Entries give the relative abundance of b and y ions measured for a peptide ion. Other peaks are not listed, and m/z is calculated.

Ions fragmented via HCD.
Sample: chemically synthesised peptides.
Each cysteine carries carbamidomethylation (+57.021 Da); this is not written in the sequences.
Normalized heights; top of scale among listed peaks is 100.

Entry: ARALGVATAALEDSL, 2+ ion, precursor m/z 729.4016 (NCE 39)
132.102  29 "y1"
219.134  46 "y2"
228.146  7 "b2"
299.183  7 "b3"
320.200  5 "b7^2"
334.161  4 "y3"
370.724  17 "b8^2"
406.243  10 "b9^2"
412.267  8 "b4"
441.761  4 "b10^2"
463.203  2 "y4"
469.288  13 "b5"
568.357  30 "b6"
576.288  1 "y5"
639.394  32 "b7"
740.441  30 "b8"
811.478  51 "b9"
882.516  100 "b10"
995.600  19 "b11"
1124.642  14 "b12"
1239.669  19 "b13"

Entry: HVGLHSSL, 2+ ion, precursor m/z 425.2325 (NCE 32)
110.071  100 "Imm-H"
132.102  8 "y1"
219.134  11 "y2"
237.135  25 "b2"
272.653  49 "b5^2"
294.156  8 "b3"
306.166  2 "y3"
307.169  24 "y6^2"
316.169  21 "b6^2"
359.685  9 "b7^2"
407.240  49 "b4"
443.225  9 "y4"
544.299  12 "b5"
613.330  12 "y6"
631.331  1 "b6"
712.399  8 "y7"

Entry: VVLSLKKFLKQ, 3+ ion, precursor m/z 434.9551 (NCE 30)
147.076  34 "y1"
199.144  27 "b2"
275.171  12 "y2"
332.213  1 "y5^2"
388.255  4 "y3"
396.261  4 "y6^2"
452.803  9 "y7^2"
496.319  36 "y8^2"
535.324  9 "y4"
552.861  100 "y9^2"
602.395  42 "y10^2"
663.419  10 "y5"
791.514  11 "y6"
904.598  4 "y7"
991.630  7 "y8"

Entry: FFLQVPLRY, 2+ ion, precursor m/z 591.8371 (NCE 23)
182.081  1 "y1"
295.144  68 "b2"
338.182  3 "y2"
388.227  2 "y6^2"
408.228  21 "b3"
444.769  31 "y7^2"
451.266  2 "y3"
501.300  11 "b8^2"
518.303  6 "y8^2"
536.287  21 "b4"
548.319  100 "y4"
635.355  26 "b5"
647.388  42 "y5"
775.446  40 "y6"
888.530  40 "y7"
1035.599  3 "y8"

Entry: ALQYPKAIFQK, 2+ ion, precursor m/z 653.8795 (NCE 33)
147.113  21 "y1"
185.128  31 "b2"
275.171  10 "y2"
313.187  58 "b3"
416.258  11 "y7^2"
422.240  24 "y3"
476.250  7 "b4"
497.790  7 "y8^2"
535.324  11 "y4"
561.819  8 "y9^2"
606.361  17 "y5"
618.361  6 "y10^2"
701.398  5 "b6"
734.456  10 "y6"
772.435  13 "b7"
831.509  100 "y7"
885.519  16 "b8"
994.572  38 "y8"
1032.588  9 "b9"
1122.631  8 "y9"
1160.646  3 "b10"

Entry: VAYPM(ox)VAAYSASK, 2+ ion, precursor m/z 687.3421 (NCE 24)
171.113  6 "b2"
334.176  7 "b3"
392.214  1 "y4"
520.758  100 "y10^2"
555.277  1 "y5"
602.289  45 "y11^2"
626.314  2 "y6"
677.333  1 "b6"
697.352  5 "y7"
796.420  3 "y8"
943.455  2 "y9"
1040.508  28 "y10"
1203.571  2 "y11"

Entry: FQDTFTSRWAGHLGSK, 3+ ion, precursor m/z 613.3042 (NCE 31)
147.113  4 "y1"
234.145  3 "y2"
276.134  17 "b2"
291.166  8 "y3"
391.161  4 "b3"
404.250  7 "y4"
549.794  4 "y10^2"
598.331  3 "y6"
600.318  9 "y11^2"
669.368  4 "y7"
673.852  13 "y12^2"
717.831  4 "b12^2"
724.376  22 "y13^2"
781.889  100 "y14^2"
845.918  19 "y15^2"
855.447  2 "y8"

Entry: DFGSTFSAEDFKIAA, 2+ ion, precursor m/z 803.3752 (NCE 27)
161.092  51 "y2"
263.103  100 "b2"
274.176  19 "y3"
320.124  80 "b3"
402.271  47 "y4"
407.156  37 "b4"
508.204  17 "b5"
549.340  28 "y5"
549.777  2 "y10^2"
600.301  2 "y11^2"
655.272  26 "b6"
664.366  22 "y6"
666.791  9 "b12^2"
672.328  2 "y13^2"
723.333  8 "b13^2"
742.304  12 "b7"
745.862  1 "y14^2"
758.851  5 "b14^2"
793.409  25 "y7"
813.341  9 "b8"
864.446  34 "y8"
942.384  13 "b9"
951.478  67 "y9"
1057.411  10 "b10"
1098.547  46 "y10"
1199.594  27 "y11"
1204.479  18 "b11"
1286.626  10 "y12"
1332.574  14 "b12"
1343.648  26 "y13"
1445.658  18 "b13"

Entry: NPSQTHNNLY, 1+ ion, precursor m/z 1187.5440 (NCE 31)
212.103  20 "b2"
299.135  9 "b3"
427.194  13 "b4"
523.251  14 "y4"
528.241  24 "b5"
660.310  100 "y5"
665.300  71 "b6"
761.358  55 "y6"
779.343  74 "b7"
889.416  16 "y7"
893.386  65 "b8"
976.448  29 "y8"
1006.470  63 "b9"
1073.501  46 "y9"

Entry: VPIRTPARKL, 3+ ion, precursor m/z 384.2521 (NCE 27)
421.272  2 "y7^2"
477.814  14 "y8^2"
526.340  100 "y9^2"
584.388  1 "y5"

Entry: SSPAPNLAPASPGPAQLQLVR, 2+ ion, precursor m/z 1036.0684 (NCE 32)
175.119  3 "y1"
272.124  2 "b3"
274.187  1 "y2"
343.161  3 "b4"
515.330  2 "y4"
539.822  3 "y10^2"
583.338  2 "y11^2"
628.414  1 "y5"
667.383  3 "y13^2"
702.902  2 "y14^2"
738.378  4 "b8"
864.991  4 "y17^2"
924.562  2 "y8"
949.036  1 "y19^2"
981.584  2 "y9"
1078.637  26 "y10"
1165.669  8 "y11"
1236.706  4 "y12"
1333.759  100 "y13"
1404.796  22 "y14"
1517.880  4 "y15"
1631.923  1 "y16"
1728.976  6 "y17"
1800.013  1 "y18"

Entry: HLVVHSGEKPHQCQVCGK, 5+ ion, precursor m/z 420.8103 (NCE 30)
147.113  22 "y1"
204.134  36 "y2"
251.150  32 "b2"
293.677  22 "b5^2"
337.193  12 "b6^2"
350.219  19 "b3"
364.165  100 "y3"
407.888  11 "b11^3"
430.225  13 "b8^2"
449.287  39 "b4"
450.574  21 "b12^3"
463.233  22 "y4"
503.918  32 "b13^3"
546.604  8 "b14^3"
586.346  8 "b5"
611.328  4 "b11^2"

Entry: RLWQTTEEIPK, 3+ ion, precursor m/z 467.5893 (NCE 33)
147.113  32 "y1"
228.640  4 "b3^2"
244.166  100 "y2"
270.192  23 "b2"
292.669  1 "b4^2"
343.193  2 "b5^2"
357.250  10 "y3"
456.272  38 "b3"
486.292  10 "y4"
584.330  30 "b4"
615.335  20 "y5"
685.378  6 "b5"
716.383  19 "y6"
817.430  8 "y7"
1044.511  3 "b8"

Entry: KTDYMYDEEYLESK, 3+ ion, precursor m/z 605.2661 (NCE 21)
147.113  6 "y1"
234.145  27 "y2"
320.171  19 "y5^2"
363.187  28 "y3"
459.189  8 "b7^2"
476.271  47 "y4"
506.727  9 "y8^2"
508.240  36 "b4"
588.259  35 "y9^2"
639.281  100 "b5"
768.377  72 "y6"
802.344  43 "b6"
897.420  40 "y7"
917.371  43 "b7"
1012.447  43 "y8"
1046.414  31 "b8"
1175.456  32 "b9"